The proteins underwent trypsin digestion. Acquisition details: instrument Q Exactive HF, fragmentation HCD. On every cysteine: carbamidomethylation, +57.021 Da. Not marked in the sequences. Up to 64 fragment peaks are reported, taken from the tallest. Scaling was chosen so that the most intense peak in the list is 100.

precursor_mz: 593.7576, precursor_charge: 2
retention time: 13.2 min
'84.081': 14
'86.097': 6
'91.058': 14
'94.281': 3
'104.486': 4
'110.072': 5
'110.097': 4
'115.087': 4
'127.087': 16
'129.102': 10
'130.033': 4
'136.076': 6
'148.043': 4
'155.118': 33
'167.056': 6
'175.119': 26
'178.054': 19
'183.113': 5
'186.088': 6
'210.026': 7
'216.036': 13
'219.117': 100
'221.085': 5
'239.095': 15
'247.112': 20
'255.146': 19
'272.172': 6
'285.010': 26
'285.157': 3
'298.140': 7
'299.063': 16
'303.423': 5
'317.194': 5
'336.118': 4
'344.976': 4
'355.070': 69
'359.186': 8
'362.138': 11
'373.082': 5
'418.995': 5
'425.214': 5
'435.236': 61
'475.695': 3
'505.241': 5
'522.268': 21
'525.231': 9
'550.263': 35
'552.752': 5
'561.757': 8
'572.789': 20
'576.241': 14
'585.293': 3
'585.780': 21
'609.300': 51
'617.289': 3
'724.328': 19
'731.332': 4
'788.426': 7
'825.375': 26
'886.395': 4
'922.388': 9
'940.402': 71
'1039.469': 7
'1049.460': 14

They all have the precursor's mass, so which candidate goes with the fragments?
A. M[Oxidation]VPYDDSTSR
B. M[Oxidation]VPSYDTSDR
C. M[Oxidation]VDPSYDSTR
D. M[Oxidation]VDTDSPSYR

Chosen: D (M[Oxidation]VDTDSPSYR). b and y ions that find a matching peak: 4 for A, 4 for B, 6 for C and 10 for D.

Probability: 99%
Marked peaks:
m/z 136.076: imm Y
m/z 175.119: y1
m/z 183.113: b2-64
m/z 219.117: a2
m/z 247.112: b2
m/z 298.140: b3-64
m/z 362.138: b3
m/z 425.214: y3
m/z 505.241: y4-17
m/z 522.268: y4
m/z 561.757: precursor-64^2
m/z 609.300: y5
m/z 724.328: y6
m/z 825.375: y7
m/z 922.388: y8-18
m/z 940.402: y8
m/z 1039.469: y9